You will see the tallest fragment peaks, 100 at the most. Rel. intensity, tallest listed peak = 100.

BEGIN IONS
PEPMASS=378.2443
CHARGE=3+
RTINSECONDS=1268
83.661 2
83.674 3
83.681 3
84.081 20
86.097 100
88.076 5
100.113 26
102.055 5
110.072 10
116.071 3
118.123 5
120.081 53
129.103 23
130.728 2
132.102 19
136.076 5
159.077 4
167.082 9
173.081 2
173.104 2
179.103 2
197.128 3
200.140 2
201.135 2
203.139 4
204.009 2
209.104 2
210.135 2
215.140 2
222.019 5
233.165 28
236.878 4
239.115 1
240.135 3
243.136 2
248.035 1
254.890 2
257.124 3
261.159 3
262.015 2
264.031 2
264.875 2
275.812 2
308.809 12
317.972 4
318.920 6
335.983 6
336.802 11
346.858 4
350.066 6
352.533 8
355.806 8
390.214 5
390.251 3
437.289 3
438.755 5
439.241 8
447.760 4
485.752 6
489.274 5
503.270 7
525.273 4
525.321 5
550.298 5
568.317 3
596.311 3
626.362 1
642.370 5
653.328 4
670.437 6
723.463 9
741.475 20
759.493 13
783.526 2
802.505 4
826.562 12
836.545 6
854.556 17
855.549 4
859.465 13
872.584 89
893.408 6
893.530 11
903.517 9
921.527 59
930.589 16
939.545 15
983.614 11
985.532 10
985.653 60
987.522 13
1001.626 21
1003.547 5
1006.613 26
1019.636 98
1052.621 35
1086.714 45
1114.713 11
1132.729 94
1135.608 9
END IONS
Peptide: FIKRKEKAI 0.90
Modifications: none
Molecular formula: C53H93N15O12
Share of listed intensity explained: 28%
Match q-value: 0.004
Protein's organism: Homo sapiens
Precursor neutral mass: 1131.711 Da
Residues whose order the peaks leave open: K3-K7
Peaks accounted for: 86.10 (immonium L/I); 985.65 (y8); 120.08 (immonium F); 233.17 (a2); 1001.63 (b8); 84.08 (immonium K-NH3); 132.10 (y1); 854.56 (y7-H2O); 930.59 (b7); 983.61 (b8-H2O); 102.06 (immonium E); 855.55 (y7-NH3); 203.14 (y2); 261.16 (b2)

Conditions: The sample was obtained from Homo sapiens. The sample: material: lung tumor tissue; clinical group: non-small cell lung carcinoma; extract: MHC class I immunoprecipitation (W6/32), eluted peptides. Protease: none. The instrument used was orbitrap.